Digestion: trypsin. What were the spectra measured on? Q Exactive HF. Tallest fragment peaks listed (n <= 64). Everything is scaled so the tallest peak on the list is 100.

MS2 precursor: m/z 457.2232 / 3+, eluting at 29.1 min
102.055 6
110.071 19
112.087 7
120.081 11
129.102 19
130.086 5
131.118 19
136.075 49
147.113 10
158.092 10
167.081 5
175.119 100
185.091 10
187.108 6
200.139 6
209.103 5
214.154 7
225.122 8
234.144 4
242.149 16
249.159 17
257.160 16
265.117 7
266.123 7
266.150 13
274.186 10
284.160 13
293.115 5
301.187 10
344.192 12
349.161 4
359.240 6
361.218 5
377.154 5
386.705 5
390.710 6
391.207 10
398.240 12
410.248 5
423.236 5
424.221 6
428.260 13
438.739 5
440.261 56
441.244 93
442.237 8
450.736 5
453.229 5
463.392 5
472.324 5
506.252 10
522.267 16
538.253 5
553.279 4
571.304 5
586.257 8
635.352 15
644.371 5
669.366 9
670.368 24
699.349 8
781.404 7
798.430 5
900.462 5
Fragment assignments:
175.119 y1
586.257 y4
699.349 y5
158.092 y1-NH3
522.267 y4-CH4SO
635.352 y5-CH4SO
538.253 y9-H2O++
249.159 a2
266.123 int AGH
102.055 imm E
110.071 imm H
112.087 imm R-NH3
136.075 imm Y
What it could be:
  LYEAGHITYM(ox)R: 90%
Modified residues: oxidation on M10 | Calculated monoisotopic mass: 1368.6496 Da | Mass error: -1.3 ppm | Explained intensity: 33% | Bonds covered: 3 of 10 | Observed mass: 1368.648 Da